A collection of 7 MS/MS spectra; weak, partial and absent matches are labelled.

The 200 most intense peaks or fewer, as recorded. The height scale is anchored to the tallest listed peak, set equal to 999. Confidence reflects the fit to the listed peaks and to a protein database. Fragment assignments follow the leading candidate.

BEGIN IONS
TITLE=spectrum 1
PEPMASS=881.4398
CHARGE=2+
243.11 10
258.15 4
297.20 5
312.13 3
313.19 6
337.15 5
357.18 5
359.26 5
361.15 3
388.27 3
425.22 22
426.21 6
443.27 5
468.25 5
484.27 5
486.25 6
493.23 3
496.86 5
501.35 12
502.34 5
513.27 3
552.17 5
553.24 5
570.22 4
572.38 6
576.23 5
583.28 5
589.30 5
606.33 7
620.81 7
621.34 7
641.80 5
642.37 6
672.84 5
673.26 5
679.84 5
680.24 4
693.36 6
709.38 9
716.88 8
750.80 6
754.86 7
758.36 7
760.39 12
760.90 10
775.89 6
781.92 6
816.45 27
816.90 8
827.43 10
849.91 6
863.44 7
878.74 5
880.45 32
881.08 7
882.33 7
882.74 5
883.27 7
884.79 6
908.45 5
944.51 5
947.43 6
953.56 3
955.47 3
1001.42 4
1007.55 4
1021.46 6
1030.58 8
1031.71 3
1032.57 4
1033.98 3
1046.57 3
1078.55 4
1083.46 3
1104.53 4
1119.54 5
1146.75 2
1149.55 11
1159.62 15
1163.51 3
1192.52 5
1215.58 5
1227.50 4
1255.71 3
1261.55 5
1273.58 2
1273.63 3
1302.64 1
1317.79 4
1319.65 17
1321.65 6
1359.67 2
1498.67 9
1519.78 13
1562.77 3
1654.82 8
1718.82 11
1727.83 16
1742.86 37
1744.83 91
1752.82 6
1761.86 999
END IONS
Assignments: precursor 1761.86 | y7 816.45 | b4-H2O 425.22 | y10 1319.65 | y9 1159.62 | y12 1519.78 | y4 501.35 | y12++ 760.39 | b2 243.11 | y8 1030.58 | y11++ 716.88 | b4-NH3 426.21 | y5 572.38 | b10 1261.55 | y2-NH3 258.15 | b3-H2O 312.13 | y10-NH3 1302.64
Call: NQSLC(+57.02)EK(+86.04)DEALLQK
ID confidence: 40%
Lower-ranked matches: none in contention
Precursor neutral mass: 1760.865 Da

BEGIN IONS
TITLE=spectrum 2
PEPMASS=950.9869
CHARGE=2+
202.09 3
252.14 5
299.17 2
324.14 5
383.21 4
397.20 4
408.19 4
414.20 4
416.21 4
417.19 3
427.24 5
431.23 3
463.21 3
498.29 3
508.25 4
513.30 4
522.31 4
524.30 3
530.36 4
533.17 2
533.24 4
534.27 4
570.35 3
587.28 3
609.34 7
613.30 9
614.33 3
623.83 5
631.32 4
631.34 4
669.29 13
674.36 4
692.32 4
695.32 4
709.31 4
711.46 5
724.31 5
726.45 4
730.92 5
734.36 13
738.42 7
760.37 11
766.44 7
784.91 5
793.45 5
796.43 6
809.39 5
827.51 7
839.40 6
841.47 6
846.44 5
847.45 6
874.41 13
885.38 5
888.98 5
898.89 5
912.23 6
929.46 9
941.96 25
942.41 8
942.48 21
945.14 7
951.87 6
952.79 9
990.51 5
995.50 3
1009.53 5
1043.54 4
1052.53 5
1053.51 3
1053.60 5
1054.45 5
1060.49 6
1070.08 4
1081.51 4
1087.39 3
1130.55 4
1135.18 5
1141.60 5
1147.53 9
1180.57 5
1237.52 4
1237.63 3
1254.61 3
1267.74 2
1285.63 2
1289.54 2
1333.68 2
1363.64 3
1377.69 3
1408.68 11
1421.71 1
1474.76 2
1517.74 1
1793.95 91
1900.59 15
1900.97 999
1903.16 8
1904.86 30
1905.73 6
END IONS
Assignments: precursor 1900.97 | precursor-NH3++ 942.48 | y7 874.41 | y6 760.37 | y9 1147.53 | b8 841.47 | y8 1060.49 | b10 1141.60 | y3 383.21 | y5 631.34 | b6-H2O 522.31 | y11 1474.76
Call: AIGNALK(+86.04)SWNETFHAR
ID confidence: 30%
Lower-ranked matches: none in contention
Precursor neutral mass: 1899.959 Da

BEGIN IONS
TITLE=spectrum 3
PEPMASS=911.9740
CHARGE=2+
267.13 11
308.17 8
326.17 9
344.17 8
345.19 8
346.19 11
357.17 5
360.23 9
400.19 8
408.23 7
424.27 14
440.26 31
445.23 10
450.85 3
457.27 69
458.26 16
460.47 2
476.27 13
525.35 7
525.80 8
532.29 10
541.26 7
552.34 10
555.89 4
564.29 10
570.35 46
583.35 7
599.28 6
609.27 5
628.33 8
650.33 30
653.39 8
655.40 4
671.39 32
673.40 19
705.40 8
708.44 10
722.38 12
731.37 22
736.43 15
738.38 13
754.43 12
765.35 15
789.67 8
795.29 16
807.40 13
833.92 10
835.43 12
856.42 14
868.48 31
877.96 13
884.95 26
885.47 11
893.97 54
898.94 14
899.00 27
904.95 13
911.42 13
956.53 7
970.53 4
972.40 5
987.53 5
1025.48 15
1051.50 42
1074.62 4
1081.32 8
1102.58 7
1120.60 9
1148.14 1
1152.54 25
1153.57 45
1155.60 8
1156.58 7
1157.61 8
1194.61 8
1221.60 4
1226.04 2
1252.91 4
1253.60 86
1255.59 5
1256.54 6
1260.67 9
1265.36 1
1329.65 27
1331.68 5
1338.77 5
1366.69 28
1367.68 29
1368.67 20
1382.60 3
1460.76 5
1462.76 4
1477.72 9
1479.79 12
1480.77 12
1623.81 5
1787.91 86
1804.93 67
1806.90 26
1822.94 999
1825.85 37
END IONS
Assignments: precursor 1822.94 | y11 1253.60 | b3 457.27 | b4 570.35 | y9 1051.50 | b5 671.39 | b7-H2O 868.48 | y6 650.33 | y12 1366.69 | b11-H2O 1329.65 | y10 1152.54 | y13-H2O++ 731.37 | y4-H2O 458.26 | y4 476.27 | b6-H2O 754.43 | y13 1479.79 | b4-H2O 552.34 | b10 1260.67 | b2-H2O 326.17 | b5-H2O 653.39 | b9-H2O 1155.60 | b9-NH3 1156.58 | b8 987.53 | b8-NH3 970.53 | y13-NH3 1462.76
Call: EK(+86.04)ILTTNTWSSELSK
ID confidence: 90%
Lower-ranked matches: none in contention
PTMs: hydroxyisobutyrylation on K2; Intensity explained: 61%; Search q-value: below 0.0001; Species: Mus musculus; Precursor neutral mass: 1821.933 Da

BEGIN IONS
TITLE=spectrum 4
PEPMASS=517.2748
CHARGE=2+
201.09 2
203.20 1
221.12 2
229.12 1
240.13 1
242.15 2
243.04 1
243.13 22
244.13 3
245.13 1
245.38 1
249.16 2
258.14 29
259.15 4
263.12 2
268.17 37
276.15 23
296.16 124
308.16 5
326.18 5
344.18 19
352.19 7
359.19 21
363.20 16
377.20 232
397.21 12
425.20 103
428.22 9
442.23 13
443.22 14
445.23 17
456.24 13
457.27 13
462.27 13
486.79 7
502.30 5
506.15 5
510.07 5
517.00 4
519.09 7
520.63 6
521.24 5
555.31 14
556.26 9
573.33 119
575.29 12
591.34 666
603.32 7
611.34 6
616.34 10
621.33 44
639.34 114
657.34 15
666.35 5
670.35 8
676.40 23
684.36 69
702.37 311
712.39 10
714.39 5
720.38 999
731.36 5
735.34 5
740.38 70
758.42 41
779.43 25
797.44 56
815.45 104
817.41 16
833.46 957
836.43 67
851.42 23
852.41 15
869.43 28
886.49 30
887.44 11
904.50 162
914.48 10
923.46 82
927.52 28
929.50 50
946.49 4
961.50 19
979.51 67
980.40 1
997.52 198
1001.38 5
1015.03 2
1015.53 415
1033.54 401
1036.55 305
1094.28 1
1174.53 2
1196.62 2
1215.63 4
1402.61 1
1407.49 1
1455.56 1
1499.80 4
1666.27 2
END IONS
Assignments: y5 720.38 | y6 833.46 | y4 591.34 | precursor 1033.54 | y5-H2O 702.37 | y3 377.20 | y7 904.50 | b3-H2O 296.16 | y4-H2O 573.33 | b5-H2O 639.34 | y6-H2O 815.45 | b4-H2O 425.20 | b6-H2O 740.38 | y7-H2O 886.49 | y2-H2O 258.14 | b7-H2O 869.43 | y2 276.15 | int LE 243.13 | y3-H2O 359.19 | int EK(+86.04) 344.18 | int EK(+86.04)T 445.23 | b5 657.34 | b4 443.22 | int LEK(+86.04) 457.27 | b7 887.44 | y2-H2O 13C 259.15 | int LE 13C 244.13 | b2 201.09
Call: EALEK(+86.04)TEK
ID confidence: 90%
Lower-ranked matches: none in contention
PTMs: hydroxyisobutyrylation on K5; Intensity explained: 71%; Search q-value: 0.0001; Species: Mus musculus; Precursor neutral mass: 1032.535 Da

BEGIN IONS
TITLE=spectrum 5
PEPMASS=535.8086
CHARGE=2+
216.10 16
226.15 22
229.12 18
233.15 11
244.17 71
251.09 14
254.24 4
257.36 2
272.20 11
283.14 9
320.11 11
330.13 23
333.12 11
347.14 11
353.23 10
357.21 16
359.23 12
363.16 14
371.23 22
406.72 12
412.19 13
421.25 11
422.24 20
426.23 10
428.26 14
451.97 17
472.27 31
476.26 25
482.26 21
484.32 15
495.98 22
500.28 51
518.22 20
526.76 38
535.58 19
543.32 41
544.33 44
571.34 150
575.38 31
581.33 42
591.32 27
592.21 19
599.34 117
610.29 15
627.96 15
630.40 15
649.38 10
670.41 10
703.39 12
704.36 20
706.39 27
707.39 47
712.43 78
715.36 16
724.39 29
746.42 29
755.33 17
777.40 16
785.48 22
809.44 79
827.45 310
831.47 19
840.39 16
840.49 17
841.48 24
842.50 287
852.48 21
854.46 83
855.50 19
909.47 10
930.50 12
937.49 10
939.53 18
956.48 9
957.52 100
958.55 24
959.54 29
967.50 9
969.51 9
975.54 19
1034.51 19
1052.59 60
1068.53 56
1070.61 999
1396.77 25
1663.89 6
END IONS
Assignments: precursor 1070.61 | b7 827.45 | y7 842.50 | a5 571.34 | b5 599.34 | y8 957.52 | b7-H2O 809.44 | b6 712.43 | y2 244.17 | b5-H2O 581.33 | y4 472.27 | y6 785.48 | int GK(+72.02)L 371.23 | y2-H2O 226.15 | b2 229.12
Call: LDGK(+72.02)LIDPK
ID confidence: 70%
Lower-ranked matches: none in contention
Precursor neutral mass: 1069.603 Da

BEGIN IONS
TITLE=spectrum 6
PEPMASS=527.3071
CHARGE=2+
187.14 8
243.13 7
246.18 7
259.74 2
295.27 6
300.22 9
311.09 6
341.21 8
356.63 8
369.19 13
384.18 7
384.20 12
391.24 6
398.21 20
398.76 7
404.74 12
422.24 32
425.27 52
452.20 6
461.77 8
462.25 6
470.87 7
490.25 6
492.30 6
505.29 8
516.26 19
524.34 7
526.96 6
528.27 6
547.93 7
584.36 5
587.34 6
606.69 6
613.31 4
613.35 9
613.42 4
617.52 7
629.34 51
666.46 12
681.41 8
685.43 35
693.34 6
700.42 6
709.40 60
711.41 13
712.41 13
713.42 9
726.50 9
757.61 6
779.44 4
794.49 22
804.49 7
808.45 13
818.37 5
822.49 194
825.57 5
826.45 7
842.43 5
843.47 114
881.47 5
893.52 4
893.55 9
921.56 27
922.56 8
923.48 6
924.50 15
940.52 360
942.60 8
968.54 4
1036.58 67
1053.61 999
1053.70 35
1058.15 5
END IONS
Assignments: precursor 1053.61 | y7 940.52 | b6 822.49 | y6 843.47 | int PK(+86.04)IFH 709.40 | b3 425.27 | y5 629.34 | b5 685.43 | y6++ 422.24 | b7 921.56 | a6 794.49 | y4 516.26 | y3 369.19 | a7 893.55 | b7 13C 922.56 | y6-NH3 826.45 | y7-NH3++ 462.25
Call: LPK(+86.04)IFHVN
ID confidence: 90%
Lower-ranked matches: none in contention
PTMs: hydroxyisobutyrylation on K3; Intensity explained: 80%; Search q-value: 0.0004; Species: Mus musculus; Precursor neutral mass: 1052.600 Da

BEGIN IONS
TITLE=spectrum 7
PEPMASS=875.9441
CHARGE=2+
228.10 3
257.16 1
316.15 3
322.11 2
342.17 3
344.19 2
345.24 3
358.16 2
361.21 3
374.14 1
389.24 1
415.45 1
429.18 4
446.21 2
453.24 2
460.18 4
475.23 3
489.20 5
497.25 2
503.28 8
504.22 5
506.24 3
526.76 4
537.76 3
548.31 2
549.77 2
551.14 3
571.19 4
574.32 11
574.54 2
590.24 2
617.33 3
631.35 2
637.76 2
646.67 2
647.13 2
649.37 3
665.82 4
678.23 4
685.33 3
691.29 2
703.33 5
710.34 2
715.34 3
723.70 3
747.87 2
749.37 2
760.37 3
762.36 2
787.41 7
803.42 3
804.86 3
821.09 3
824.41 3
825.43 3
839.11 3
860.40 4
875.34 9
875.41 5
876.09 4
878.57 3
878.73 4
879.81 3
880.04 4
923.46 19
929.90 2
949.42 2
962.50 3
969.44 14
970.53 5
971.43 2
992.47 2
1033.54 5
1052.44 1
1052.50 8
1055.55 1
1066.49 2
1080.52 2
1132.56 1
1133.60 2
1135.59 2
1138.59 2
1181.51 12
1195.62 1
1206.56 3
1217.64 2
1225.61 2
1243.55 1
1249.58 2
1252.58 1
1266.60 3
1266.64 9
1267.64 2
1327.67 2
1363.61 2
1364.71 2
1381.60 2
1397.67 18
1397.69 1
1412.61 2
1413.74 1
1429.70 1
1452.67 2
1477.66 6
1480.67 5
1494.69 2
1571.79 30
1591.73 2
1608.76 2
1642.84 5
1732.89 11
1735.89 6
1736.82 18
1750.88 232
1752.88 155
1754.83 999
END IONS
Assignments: no ion series assigned
Call: no reliable match
Precursor neutral mass: 1749.874 Da

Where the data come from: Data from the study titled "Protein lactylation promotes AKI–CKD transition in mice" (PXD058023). The sample comes from Mus musculus. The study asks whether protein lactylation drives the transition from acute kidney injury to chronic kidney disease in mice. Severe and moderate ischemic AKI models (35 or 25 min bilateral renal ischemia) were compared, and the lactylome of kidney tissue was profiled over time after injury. The enzyme used for digestion was trypsin. These spectra were measured on timsTOF Pro. The software merged each recognised isotope cluster into one peak at charge 1.